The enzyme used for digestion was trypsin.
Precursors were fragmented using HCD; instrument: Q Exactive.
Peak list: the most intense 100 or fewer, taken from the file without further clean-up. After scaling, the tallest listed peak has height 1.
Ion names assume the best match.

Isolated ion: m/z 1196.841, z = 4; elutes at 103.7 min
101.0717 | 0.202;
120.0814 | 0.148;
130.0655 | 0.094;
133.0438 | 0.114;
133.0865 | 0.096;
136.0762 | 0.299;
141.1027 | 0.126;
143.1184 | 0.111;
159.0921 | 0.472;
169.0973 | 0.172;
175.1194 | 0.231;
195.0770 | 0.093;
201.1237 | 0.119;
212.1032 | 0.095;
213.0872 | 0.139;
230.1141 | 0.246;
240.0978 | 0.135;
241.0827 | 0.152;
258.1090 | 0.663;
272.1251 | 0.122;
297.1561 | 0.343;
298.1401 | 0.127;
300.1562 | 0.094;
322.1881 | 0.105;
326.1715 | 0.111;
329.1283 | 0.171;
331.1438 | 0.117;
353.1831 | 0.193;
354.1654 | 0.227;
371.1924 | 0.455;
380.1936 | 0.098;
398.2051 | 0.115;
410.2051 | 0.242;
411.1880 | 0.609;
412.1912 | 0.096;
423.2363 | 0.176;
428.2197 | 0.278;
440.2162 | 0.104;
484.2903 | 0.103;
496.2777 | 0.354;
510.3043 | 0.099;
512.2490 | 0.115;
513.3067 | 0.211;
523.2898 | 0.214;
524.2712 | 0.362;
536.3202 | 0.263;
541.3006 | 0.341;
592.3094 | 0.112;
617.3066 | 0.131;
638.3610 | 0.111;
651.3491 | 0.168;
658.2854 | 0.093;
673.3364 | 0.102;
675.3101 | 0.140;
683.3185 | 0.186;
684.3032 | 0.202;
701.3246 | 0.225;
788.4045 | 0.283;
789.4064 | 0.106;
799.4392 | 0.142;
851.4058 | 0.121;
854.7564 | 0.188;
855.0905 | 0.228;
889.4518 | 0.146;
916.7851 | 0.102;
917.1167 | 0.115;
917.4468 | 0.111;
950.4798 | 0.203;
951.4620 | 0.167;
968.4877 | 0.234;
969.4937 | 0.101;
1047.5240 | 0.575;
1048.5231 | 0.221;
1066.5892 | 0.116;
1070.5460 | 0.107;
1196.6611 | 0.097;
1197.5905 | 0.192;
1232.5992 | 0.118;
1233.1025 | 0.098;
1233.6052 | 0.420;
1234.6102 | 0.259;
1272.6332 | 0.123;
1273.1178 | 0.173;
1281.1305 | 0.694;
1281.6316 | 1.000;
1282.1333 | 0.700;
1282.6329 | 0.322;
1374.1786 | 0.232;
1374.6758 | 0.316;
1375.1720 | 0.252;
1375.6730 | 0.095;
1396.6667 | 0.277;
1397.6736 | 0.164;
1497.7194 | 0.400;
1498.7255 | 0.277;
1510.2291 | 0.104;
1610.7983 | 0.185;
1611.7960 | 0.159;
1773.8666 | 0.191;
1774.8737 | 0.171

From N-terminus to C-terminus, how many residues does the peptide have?
A total of 40 residues.

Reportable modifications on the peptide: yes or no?
Modified: yes (carbamidomethylation on C6 and a diglycine remnant of ubiquitin on K10).

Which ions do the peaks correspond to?
mz,ion
101.0717,a1
120.0814,imm. F
133.0438,imm. C(cam)
136.0762,imm. Y
141.1027,internal PA-CO
159.0921,imm. W
169.0973,internal PA
175.1194,y1
201.1237,internal TV
230.1141,a2
240.0978,b2-H2O
241.0827,b2-NH3
258.1090,b2
272.1251,internal AAE
297.1561,y7^3
300.1562,internal ELG
322.1881,y2
329.1283,internal C(cam)PA
331.1438,internal GIC(cam)
353.1831,b3-H2O
354.1654,b3-NH3
371.1924,b3
398.2051,internal PAQT
410.2051,b4-H2O
411.1880,b4-NH3
412.1912,b4-NH3 iso1
423.2363,y3
428.2197,b4
440.2162,internal YLY
484.2903,internal K(gg)QI
510.3043,internal PAVK(gg)
512.2490,internal PAQTN
513.3067,a5
523.2898,b5-H2O
524.2712,y9^2
536.3202,y4
541.3006,b5
617.3066,y10^2
638.3610,internal PAVK(gg)Q
651.3491,y5
673.3364,a6
675.3101,internal PAQTNY
683.3185,b6-H2O
684.3032,b6-NH3
701.3246,b6
788.4045,y6
789.4064,y6 iso1
851.4058,b8-H2O
889.4518,y7
950.4798,b9-H2O
951.4620,b9-NH3
968.4877,b9
969.4937,b9 iso1
1047.5240,y9
1048.5231,y9 iso1
1232.5992,y20^2
1233.1025,y20^2 iso1
1233.6052,y10
1234.6102,y10 iso1
1281.1305,y21^2
1281.6316,y21^2 iso1
1282.1333,y21^2 iso2
1282.6329,y21^2 iso3
1374.1786,y22^2
1374.6758,y22^2 iso1
1375.1720,y22^2 iso2
1375.6730,y22^2 iso3
1396.6667,y11
1397.6736,y11 iso1
1497.7194,y12
1498.7255,y12 iso1
1610.7983,y13
1611.7960,y13 iso1
1773.8666,y14
1774.8737,y14 iso1

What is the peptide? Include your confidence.
QELGIC(cam)PAVK(gg)QIDTVAAEWPAQTNYLYLTYWGTTHDLTFR
Confidence in the match: 99%
Other candidates: none

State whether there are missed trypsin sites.
It has none.

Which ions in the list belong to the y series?
y1, y2, y3, y4, y5, y6, y7, y9, y10, y11, y12, y13, y14, y20, y21 and y22.